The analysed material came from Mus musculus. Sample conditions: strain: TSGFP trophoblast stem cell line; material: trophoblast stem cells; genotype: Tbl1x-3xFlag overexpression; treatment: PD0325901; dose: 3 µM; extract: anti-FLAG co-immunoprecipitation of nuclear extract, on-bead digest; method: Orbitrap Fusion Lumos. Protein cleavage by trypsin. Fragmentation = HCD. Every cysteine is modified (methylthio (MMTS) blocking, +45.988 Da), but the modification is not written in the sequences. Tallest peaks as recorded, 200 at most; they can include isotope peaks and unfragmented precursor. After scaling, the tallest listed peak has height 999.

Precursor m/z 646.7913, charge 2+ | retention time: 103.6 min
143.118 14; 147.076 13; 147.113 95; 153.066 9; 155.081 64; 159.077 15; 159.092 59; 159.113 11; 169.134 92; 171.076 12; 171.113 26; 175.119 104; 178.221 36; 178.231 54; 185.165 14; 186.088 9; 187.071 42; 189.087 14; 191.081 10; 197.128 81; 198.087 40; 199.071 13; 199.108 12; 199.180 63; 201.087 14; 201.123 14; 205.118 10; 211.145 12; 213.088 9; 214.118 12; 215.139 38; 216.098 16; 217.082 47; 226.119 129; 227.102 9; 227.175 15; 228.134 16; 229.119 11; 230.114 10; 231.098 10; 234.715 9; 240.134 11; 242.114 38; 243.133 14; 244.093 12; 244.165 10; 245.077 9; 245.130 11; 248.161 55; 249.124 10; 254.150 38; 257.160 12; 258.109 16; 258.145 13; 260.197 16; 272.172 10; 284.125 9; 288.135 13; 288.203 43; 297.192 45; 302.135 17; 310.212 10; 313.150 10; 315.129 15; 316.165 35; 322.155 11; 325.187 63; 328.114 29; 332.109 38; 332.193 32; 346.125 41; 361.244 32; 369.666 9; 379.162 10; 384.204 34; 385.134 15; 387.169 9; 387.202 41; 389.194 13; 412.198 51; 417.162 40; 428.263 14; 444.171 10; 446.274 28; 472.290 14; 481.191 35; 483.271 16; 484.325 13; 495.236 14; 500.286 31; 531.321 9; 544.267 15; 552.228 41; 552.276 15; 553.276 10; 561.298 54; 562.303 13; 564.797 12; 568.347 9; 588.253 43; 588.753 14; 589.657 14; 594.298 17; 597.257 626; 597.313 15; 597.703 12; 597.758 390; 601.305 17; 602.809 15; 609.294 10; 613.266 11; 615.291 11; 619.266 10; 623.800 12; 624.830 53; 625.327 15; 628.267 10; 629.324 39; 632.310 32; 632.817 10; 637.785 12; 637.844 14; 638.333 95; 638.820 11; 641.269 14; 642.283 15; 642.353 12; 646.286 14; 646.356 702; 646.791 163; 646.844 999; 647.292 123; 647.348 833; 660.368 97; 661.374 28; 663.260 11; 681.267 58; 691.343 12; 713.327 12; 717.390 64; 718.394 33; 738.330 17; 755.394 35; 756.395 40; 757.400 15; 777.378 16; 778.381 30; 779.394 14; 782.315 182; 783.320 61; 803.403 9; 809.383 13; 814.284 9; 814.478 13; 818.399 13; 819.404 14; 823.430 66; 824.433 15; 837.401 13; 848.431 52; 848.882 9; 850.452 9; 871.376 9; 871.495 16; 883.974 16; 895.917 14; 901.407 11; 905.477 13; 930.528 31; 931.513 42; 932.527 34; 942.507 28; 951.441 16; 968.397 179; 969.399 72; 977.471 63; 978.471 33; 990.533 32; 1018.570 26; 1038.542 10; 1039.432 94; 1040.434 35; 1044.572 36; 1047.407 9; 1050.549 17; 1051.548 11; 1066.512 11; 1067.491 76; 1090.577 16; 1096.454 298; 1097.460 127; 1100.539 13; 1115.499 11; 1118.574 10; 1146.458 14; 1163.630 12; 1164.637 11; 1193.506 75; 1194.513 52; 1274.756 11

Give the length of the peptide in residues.
12 residues.

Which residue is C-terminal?
Lysine [K].

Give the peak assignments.
* 597.257 = y11++
* 597.758 = y11++ M+1
* 1096.454 = y10
* 782.315 = y7
* 968.397 = y8
* 646.791 = precursor++
* 226.119 = internal PGA
* 1097.460 = y10 M+1
* 647.292 = precursor++ M+1
* 147.113 = y1
* 1039.432 = y9
* 169.134 = a2
* 197.128 = b2
* 1193.506 = y11
* 969.399 = y8 M+1
* 155.081 = internal PG
* 325.187 = b4
* 783.320 = y7 M+1
* 159.092 = W immonium
* 681.267 = y6
* 1194.513 = y11 M+1
* 412.198 = internal PGAW
* 297.192 = a4
* 588.253 = y11-H2O++
* 552.228 = y5
* 254.150 = b3
* 481.191 = y4
* 1040.434 = y9 M+1
* 332.193 = y3
* 302.135 = internal TEA
* 594.298 = b6-H2O
* 642.283 = internal PGAWTE
* 588.753 = y11-H2O++ M+1
* 201.087 = internal EA
* 258.145 = y2-NH3
* 288.135 = internal WT
* 637.785 = precursor-H2O++
* 257.160 = y2-H2O
* 663.260 = y6-H2O
* 231.098 = internal TE
* 186.088 = internal GQ
* 213.088 = internal TE-H2O
* 284.125 = internal TEA-H2O

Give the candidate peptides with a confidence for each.
VPGAWTEACGQK (99%)